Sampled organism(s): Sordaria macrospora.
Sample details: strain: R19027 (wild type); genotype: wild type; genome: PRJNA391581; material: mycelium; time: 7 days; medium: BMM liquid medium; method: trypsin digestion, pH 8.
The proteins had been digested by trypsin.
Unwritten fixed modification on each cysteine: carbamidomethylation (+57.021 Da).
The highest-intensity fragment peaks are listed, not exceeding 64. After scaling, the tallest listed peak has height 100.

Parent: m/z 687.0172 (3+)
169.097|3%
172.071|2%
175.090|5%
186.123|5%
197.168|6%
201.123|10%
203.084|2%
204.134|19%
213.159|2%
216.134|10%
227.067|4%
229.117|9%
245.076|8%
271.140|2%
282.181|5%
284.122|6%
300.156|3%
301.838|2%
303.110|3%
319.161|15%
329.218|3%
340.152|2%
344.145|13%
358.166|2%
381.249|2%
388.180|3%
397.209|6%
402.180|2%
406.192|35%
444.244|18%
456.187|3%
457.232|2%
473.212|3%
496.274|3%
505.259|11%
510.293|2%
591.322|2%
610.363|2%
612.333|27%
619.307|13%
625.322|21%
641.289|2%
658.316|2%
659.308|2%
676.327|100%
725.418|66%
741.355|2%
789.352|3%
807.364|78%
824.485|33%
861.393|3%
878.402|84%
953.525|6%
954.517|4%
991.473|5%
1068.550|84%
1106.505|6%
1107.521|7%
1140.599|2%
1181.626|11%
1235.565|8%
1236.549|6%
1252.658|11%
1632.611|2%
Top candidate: SKIDPALVEDIAMGNVSDGK, high
Elemental formula: C87H147N23O32S
Calculated monoisotopic mass: 2058.0303 Da
Matched intensity: 94%
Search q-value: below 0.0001
Neutral mass: 2058.030 Da
Residues the ladder does not order: S1-K2, P5-A6, G19-K20
Fragment matches:
169.097|3% int PA
172.071|2% int GN
175.090|5% int AM-28
186.123|5% y(2)-18
197.168|6% unassigned
201.123|10% int ID-28
203.084|2% int AM
204.134|19% y(2)
213.159|2% int LV
216.134|10% b(2)
227.067|4% int ED-18
229.117|9% int ID
245.076|8% int ED
271.140|2% int GNV
282.181|5% int PAL
284.122|6% int DPA
300.156|3% int DIA
301.838|2% unassigned
303.110|3% int MGN
319.161|15% y(3)
329.218|3% b(3)
340.152|2% unassigned
344.145|13% int VED
358.166|2% unassigned
381.249|2% int PALV
388.180|3% y(4)-18
397.209|6% int IDPA
402.180|2% int MGNV
406.192|35% y(4)
444.244|18% b(4)
456.187|3% unassigned
457.232|2% int LVED
473.212|3% unassigned
496.274|3% unassigned
505.259|11% y(5)
510.293|2% int PALVE
591.322|2% b(11)^2
610.363|2% unassigned
612.333|27% b(6)
619.307|13% y(6)
625.322|21% int PALVED
641.289|2% unassigned
658.316|2% y(7)-18
659.308|2% y(7)-17
676.327|100% y(7)
725.418|66% b(7)
741.355|2% unassigned
789.352|3% y(8)-18
807.364|78% y(8)
824.485|33% b(8)
861.393|3% unassigned
878.402|84% y(9)
953.525|6% b(9)
954.517|4% unassigned
991.473|5% y(10)
1068.550|84% b(10)
1106.505|6% y(11)
1107.521|7% unassigned
1140.599|2% unassigned
1181.626|11% b(11)
1235.565|8% y(12)
1236.549|6% unassigned
1252.658|11% b(12)
1632.611|2% unassigned